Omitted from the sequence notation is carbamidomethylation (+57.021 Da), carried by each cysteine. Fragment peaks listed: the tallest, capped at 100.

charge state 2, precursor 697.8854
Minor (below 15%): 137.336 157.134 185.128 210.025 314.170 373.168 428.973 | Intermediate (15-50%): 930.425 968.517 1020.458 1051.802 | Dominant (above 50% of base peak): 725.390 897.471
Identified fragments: 725.390 y7 | 897.471 y9 | 968.517 y10 | 185.128 b2 | 314.170 b3 | 157.134 a2
First choice: LAELAATPAGEPVR
Confidence: probable
Mods: none
Calculated mass: 1393.7565 Da
Precursor mass error: -0.2 ppm
Matched intensity: 64%
Cleavages seen: 5 of 13
Species: Clavibacter nebraskensis
Order taken from the database: L1-A2, A6-T7, P8-R14

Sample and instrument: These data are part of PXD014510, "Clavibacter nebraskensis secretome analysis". Species sampled: Clavibacter nebraskensis NCPPB 2581. Recorded for this sample: material: bacterial secretome; strain: DOAB232 (weakly aggressive); medium: tomato xylem sap (non-host). Digest: trypsin. Data were collected on Q Exactive.